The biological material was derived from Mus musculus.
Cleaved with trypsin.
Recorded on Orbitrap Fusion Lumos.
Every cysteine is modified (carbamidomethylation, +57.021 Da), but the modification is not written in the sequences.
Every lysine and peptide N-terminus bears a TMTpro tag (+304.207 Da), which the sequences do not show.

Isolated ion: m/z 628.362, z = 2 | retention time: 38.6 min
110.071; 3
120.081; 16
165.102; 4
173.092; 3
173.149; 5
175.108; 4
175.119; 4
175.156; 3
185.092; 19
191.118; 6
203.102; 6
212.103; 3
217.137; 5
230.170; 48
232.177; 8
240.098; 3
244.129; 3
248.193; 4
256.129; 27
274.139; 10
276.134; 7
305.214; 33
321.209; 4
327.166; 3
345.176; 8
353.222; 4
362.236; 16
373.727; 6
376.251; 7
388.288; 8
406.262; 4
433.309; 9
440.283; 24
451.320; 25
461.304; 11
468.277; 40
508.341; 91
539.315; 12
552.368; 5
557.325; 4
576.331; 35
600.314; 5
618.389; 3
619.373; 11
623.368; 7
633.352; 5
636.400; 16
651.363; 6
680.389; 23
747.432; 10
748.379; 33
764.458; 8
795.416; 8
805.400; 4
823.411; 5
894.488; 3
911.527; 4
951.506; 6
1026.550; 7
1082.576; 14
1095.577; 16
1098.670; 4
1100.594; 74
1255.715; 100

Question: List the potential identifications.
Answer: GVDGN(+0.98)GK
Confidence in the match: 99%

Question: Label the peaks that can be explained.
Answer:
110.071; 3 ?
120.081; 16 ?
165.102; 4 ?
173.092; 3 ?
173.149; 5 ?
175.108; 4 ?
175.119; 4 ?
175.156; 3 ?
185.092; 19 ?
191.118; 6 ?
203.102; 6 ?
212.103; 3 ?
217.137; 5 ?
230.170; 48 ?
232.177; 8 ?
240.098; 3 ?
244.129; 3 ?
248.193; 4 ?
256.129; 27 ?
274.139; 10 ?
276.134; 7 ?
305.214; 33 intact tag
321.209; 4 ?
327.166; 3 ?
345.176; 8 ?
353.222; 4 ?
362.236; 16 b1
373.727; 6 ?
376.251; 7 ?
388.288; 8 ?
406.262; 4 ?
433.309; 9 a2
440.283; 24 ?
451.320; 25 y1
461.304; 11 b2
468.277; 40 ?
508.341; 91 y2
539.315; 12 ?
552.368; 5 ?
557.325; 4 ?
576.331; 35 b3
600.314; 5 ?
618.389; 3 ?
619.373; 11 ?
623.368; 7 y3
633.352; 5 b4
636.400; 16 ?
651.363; 6 ?
680.389; 23 y4
747.432; 10 ?
748.379; 33 b5
764.458; 8 ?
795.416; 8 y5
805.400; 4 b6
823.411; 5 ?
894.488; 3 y6
911.527; 4 ?
951.506; 6 ?
1026.550; 7 ?
1082.576; 14 ?
1095.577; 16 ?
1098.670; 4 ?
1100.594; 74 ?
1255.715; 100 p

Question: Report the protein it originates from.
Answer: E3 ubiquitin-protein ligase UBR4 (Ubr4, A2AN08), residues 4076 to 4082.